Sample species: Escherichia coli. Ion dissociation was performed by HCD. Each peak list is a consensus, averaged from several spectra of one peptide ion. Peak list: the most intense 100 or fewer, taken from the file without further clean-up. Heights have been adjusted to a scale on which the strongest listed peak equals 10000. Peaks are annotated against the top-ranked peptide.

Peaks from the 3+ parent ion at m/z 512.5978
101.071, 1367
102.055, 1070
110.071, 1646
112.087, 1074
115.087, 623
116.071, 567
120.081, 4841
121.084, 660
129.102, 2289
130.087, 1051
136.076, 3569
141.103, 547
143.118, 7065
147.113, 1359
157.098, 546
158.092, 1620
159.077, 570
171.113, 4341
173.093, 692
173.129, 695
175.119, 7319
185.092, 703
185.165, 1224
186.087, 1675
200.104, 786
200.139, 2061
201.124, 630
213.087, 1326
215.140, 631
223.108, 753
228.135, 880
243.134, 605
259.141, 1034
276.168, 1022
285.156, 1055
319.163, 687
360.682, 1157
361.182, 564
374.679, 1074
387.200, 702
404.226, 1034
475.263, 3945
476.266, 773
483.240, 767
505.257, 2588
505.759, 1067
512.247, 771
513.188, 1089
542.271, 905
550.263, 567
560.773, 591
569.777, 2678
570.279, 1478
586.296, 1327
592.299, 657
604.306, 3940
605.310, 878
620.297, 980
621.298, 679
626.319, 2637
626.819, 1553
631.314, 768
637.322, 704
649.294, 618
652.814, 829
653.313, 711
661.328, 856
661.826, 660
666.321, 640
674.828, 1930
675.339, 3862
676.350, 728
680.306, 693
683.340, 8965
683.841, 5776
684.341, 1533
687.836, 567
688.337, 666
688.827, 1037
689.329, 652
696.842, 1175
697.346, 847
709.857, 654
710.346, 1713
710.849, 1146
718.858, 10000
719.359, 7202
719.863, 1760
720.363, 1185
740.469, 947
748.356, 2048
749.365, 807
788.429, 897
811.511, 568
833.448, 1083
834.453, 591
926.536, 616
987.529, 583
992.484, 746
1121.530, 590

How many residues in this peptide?
14 amino acid residues.

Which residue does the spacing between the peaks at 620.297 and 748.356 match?
They sit 128.059 apart, and that matches glutamine (Q) (residue mass 128.059).

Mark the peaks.
| m/z | ion |
|---|---|
| 175.12 | y1+ |
| 276.17 | y2+ |
| 404.23 | y3+ |
| 475.26 | y4+ |
| 604.31 | y5+ |
| 675.34 | y6+ |
| 788.43 | y7+ |
| 987.53 | y9+ |
| 569.78 | y10++ |
| 626.32 | y11++ |
| 683.34 | y12++ |
| 718.86 | y13++ |
| 171.11 | b2+ |
| 285.16 | b3+ |
| 620.30 | b6+ |
| 748.36 | b7+ |
| 158.09 | y1-NH3+ |
| 259.14 | y2-NH3+ |
| 387.20 | y3-NH3+ |
| 586.30 | y5-H2O+ |
| 1121.53 | y10-NH3+ |
| 560.77 | y10-H2O++ |
| 674.83 | y12-NH3++ |
| 709.86 | y13-H2O++ |
| 710.35 | y13-NH3++ |
| 143.12 | a2+ |
| 592.30 | a6+ |
| 720.36 | a7+ |
| 186.09 | internal AN |
| 200.10 | internal AQ |
| 200.14 | internal NL-CO |
| 228.14 | internal NL |
| 101.07 | imm Q |
| 102.06 | imm E |
| 112.09 | imm R-NH3 |
| 476.27 | y4+ isotope |
| 570.28 | y10++ isotope |
| 605.31 | y5+ isotope |
| 621.30 | b6+ isotope |
| 626.82 | y11++ isotope |
| 676.35 | y6+ isotope |
| 683.84 | y12++ isotope |
| 684.34 | y12++ 2nd isotope |
| 710.85 | y13-NH3++ isotope |
| 719.36 | y13++ isotope |
| 719.86 | y13++ 2nd isotope |
| 749.37 | b7+ isotope |

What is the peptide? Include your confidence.
VANLEAQLAEAQTR with a sodium ion in place of a proton (+21.982 Da); the site is not settled [99%]